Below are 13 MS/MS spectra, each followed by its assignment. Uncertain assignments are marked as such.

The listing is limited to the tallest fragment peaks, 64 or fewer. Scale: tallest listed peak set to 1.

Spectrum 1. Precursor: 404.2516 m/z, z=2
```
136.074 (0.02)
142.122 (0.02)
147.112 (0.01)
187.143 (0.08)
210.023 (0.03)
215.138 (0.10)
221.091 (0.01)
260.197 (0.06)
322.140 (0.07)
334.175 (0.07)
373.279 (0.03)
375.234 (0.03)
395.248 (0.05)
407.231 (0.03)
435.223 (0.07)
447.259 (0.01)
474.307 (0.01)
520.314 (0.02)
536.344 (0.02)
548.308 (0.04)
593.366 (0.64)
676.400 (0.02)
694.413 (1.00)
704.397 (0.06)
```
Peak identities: Imm-Y (136.074), y1 (147.112), a2 (187.143), b2 (215.138), GY internal (221.091), y2 (260.197), TGY internal (322.140), GYI internal (334.175), y3 (373.279), parent-18^2 (395.248), a4 (407.231), b4 (435.223), GYII internal (447.259), a5 (520.314), y4 (536.344), b5 (548.308), y5 (593.366), y6-18 (676.400), y6 (694.413)
Peptide matches:
1) ITGYIIK - probable

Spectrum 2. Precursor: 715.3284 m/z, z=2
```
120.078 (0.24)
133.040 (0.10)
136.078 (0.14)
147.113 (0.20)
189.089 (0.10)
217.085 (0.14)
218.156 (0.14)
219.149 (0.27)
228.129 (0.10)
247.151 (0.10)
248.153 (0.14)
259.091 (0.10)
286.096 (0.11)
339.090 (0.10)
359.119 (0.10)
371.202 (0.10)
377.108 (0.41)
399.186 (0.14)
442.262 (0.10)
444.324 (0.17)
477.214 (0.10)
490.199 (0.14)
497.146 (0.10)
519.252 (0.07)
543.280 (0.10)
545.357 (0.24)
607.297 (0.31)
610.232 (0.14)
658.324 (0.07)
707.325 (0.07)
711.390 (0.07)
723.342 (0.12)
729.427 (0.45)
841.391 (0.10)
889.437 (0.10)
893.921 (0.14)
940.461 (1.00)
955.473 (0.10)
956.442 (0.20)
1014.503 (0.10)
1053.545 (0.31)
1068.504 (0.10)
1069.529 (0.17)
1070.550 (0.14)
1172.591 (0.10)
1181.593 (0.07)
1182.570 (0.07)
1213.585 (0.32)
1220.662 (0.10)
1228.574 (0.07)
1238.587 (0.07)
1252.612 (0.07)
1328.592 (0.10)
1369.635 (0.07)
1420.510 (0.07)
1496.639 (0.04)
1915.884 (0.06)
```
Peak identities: Imm-F (120.078), y1 (147.113), a2 (189.089), b2 (217.085), b4 (490.199), y10^2 (607.297), y8 (940.461), y10 (1213.585), y11 (1328.592)
Peptide matches:
1) TDLC[Carbamidomethyl]SLTDTEFK - unlikely
2) TDC[Carbamidomethyl]LSLTDTEFK - unlikely
The peaks leave doubt about the order of one residue pair.

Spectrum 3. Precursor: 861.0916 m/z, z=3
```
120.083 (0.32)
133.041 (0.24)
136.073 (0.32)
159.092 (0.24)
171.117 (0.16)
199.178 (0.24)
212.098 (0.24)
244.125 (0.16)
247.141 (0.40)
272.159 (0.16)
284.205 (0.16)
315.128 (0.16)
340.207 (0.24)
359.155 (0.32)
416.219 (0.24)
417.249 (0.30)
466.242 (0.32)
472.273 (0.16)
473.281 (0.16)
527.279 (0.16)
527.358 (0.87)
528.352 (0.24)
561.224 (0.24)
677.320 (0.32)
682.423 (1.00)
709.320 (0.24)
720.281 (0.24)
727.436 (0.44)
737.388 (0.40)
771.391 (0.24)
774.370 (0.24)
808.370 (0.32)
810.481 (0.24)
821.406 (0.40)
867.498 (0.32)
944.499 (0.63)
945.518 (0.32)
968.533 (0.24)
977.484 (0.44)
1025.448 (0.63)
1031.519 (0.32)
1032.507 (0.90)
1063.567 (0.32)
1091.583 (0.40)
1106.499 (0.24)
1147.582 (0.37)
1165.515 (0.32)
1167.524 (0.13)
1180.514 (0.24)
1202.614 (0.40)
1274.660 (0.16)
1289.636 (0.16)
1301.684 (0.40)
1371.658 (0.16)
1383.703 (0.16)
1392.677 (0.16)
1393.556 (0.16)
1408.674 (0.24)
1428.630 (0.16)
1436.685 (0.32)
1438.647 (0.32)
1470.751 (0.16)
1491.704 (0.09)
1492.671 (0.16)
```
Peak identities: none
Peptide matches: unknown

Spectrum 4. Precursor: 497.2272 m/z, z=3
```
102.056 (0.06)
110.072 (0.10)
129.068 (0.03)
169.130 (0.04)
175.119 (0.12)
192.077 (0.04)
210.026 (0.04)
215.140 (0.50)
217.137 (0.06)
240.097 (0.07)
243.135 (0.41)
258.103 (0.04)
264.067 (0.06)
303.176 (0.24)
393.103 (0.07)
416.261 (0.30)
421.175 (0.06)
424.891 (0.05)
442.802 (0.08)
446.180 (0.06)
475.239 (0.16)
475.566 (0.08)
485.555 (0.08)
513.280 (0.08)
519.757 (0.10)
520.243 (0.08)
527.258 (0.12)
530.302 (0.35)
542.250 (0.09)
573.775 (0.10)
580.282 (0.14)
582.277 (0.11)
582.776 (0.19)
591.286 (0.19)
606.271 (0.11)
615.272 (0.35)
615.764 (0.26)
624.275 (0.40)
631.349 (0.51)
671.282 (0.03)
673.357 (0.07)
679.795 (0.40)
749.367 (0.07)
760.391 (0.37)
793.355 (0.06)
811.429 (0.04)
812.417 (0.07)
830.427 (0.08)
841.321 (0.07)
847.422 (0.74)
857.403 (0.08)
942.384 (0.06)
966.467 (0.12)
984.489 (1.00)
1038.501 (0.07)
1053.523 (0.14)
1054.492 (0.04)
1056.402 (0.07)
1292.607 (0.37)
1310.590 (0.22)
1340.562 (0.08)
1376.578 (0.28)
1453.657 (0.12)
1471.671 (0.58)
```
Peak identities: none
Peptide matches: unidentified

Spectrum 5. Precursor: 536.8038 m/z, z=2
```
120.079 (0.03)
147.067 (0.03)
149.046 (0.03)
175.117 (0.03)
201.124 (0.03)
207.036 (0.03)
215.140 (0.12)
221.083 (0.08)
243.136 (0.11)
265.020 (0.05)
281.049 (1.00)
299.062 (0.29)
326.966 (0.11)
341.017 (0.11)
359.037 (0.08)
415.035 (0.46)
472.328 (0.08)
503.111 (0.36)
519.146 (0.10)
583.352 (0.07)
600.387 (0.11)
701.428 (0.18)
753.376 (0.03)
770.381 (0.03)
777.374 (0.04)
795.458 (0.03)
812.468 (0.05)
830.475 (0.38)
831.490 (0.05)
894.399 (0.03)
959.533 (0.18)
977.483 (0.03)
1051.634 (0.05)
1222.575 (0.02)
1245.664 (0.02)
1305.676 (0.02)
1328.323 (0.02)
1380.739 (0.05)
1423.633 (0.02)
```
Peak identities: y1 (175.117), a2 (215.140), b2 (243.136), y4 (472.328), y5-17 (583.352), y5 (600.387), y6 (701.428), y7-18 (812.468), y7 (830.475), y8 (959.533)
Peptide matches:
1) LEETQALLR - confident

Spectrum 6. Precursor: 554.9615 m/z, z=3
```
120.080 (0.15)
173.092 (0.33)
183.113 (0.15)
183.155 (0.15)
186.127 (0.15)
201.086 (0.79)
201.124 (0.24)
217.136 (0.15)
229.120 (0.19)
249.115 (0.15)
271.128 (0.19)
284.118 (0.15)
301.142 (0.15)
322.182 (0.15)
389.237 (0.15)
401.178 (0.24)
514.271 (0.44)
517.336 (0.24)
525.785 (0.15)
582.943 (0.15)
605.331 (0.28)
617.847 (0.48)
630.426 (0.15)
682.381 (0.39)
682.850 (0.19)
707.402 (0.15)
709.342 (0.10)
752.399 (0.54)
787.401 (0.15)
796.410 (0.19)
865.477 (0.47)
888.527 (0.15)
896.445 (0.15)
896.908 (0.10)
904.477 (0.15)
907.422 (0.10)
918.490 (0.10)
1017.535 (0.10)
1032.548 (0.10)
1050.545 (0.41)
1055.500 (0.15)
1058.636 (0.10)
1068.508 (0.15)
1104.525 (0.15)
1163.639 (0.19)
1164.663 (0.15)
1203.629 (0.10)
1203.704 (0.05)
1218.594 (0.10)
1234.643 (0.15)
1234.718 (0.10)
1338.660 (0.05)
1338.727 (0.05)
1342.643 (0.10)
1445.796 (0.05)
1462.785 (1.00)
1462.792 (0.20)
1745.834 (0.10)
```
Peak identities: none
Peptide matches: not identified

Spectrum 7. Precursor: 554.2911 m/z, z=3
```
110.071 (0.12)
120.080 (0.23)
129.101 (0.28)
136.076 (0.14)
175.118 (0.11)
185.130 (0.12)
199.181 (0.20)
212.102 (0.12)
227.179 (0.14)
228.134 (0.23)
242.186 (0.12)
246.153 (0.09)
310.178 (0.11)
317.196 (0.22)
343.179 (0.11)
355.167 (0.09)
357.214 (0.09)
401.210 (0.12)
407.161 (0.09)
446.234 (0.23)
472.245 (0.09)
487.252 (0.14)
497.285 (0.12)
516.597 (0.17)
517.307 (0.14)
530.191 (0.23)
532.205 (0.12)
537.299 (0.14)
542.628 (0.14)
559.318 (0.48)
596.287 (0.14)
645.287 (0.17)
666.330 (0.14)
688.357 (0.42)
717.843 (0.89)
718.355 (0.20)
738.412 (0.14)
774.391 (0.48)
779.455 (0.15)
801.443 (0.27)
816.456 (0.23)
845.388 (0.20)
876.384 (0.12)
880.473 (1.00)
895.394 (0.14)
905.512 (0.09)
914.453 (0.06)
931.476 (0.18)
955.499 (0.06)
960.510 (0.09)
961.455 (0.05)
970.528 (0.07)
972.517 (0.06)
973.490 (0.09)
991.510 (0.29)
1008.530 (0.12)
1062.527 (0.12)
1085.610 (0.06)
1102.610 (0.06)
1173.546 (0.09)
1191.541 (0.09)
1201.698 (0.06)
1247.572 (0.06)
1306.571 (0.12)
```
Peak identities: none
Peptide matches: unassigned

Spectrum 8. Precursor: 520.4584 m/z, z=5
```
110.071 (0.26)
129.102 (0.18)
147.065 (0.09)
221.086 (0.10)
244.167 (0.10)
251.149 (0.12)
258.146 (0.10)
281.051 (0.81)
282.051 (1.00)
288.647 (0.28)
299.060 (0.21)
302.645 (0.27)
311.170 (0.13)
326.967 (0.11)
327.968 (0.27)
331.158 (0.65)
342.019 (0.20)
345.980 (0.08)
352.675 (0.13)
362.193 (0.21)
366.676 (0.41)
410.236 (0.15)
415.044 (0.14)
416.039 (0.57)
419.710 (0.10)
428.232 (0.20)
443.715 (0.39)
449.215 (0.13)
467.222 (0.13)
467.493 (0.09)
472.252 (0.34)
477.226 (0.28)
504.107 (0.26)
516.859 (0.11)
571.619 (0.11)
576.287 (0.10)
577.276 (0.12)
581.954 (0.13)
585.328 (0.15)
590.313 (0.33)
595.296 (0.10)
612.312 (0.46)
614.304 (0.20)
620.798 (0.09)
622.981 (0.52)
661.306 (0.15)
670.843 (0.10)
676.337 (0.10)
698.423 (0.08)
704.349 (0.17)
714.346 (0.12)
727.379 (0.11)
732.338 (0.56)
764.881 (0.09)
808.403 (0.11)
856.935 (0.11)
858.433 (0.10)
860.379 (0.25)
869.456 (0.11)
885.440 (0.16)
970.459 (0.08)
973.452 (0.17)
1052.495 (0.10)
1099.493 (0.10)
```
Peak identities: none
Peptide matches: not identified

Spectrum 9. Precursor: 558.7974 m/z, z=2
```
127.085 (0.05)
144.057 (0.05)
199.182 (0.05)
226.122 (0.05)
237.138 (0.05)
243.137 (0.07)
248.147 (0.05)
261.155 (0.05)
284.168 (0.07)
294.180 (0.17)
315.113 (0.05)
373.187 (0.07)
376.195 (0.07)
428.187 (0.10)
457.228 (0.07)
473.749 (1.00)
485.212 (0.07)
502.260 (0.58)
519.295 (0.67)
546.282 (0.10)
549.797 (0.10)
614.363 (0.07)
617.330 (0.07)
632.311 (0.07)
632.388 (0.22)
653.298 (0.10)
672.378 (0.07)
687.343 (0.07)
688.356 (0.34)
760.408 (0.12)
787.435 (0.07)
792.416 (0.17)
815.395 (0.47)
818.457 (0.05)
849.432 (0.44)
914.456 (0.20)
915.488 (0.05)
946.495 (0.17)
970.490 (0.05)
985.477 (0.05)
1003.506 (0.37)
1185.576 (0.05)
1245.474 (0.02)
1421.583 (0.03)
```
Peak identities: none
Peptide matches: not identified

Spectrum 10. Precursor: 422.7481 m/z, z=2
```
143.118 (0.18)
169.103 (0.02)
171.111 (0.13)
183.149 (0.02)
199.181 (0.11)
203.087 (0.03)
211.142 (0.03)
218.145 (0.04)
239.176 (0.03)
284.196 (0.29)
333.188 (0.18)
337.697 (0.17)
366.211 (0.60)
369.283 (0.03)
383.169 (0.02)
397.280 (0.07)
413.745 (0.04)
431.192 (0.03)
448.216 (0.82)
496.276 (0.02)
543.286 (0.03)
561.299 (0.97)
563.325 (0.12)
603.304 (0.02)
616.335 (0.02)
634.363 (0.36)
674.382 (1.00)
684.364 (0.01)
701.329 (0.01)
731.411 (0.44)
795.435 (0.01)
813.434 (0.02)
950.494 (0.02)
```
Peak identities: a2 (143.118), b2 (171.111), b3 (284.196), y3 (333.188), y6^2 (337.697), a4 (369.283), b4 (397.280), parent-18^2 (413.745), y4-17 (431.192), y4 (448.216), y5-18 (543.286), y5 (561.299), y6 (674.382)
Peptide matches:
1) GILIDTGR - likely

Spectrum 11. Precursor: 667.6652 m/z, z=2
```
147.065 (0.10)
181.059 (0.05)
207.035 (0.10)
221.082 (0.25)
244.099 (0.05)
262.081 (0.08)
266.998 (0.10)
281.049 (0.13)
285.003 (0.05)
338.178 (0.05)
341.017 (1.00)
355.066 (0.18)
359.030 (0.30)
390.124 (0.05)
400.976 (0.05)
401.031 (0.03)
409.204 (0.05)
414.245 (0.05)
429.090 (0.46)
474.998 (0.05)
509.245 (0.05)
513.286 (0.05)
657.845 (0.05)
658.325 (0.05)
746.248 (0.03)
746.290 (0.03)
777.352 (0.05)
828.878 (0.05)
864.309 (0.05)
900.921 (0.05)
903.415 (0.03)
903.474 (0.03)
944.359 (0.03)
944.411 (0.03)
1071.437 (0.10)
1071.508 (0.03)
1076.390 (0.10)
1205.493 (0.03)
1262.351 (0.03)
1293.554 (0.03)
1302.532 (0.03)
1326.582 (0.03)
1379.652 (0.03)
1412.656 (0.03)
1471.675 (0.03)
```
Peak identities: none
Peptide matches: no peptide assigned

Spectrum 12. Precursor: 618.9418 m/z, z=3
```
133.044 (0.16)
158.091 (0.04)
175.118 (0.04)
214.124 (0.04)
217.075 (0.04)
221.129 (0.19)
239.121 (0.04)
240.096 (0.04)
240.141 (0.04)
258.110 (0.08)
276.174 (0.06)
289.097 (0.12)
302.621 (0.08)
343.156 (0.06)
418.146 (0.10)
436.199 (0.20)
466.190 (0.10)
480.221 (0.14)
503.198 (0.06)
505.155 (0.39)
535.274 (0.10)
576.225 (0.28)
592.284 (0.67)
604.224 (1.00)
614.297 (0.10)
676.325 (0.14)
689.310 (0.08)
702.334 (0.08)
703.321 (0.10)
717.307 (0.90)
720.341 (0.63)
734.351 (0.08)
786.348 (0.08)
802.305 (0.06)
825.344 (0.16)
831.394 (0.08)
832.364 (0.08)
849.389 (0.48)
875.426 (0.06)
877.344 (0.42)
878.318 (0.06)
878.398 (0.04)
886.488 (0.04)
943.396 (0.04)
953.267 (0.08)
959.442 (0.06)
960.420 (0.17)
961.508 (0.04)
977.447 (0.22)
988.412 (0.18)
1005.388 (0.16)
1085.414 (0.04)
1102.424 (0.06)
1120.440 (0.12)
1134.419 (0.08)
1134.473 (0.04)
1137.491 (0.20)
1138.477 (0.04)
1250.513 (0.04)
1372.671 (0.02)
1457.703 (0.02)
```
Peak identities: none
Peptide matches: not identified

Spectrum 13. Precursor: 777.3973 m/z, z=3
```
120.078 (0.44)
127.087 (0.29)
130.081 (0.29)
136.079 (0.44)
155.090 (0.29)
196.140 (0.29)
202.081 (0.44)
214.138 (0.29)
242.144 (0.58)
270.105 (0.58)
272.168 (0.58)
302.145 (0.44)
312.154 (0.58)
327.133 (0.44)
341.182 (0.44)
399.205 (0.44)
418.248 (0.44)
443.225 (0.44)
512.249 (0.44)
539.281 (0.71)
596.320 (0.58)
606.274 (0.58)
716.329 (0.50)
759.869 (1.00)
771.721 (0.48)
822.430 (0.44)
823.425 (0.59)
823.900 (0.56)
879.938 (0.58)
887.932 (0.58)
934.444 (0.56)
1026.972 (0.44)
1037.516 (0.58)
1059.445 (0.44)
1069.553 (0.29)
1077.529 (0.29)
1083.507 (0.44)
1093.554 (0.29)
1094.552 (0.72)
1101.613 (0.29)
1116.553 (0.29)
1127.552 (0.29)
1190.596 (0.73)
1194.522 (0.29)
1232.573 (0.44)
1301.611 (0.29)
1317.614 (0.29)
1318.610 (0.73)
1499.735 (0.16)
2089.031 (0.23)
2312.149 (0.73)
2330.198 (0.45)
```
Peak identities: none
Peptide matches: no peptide assigned

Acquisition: The sample material stems from Sus scrofa domesticus. Sample details: material: spermatozoa. Enzyme used for proteolysis: trypsin. The experiment used TripleTOF 5600 as its mass spectrometer.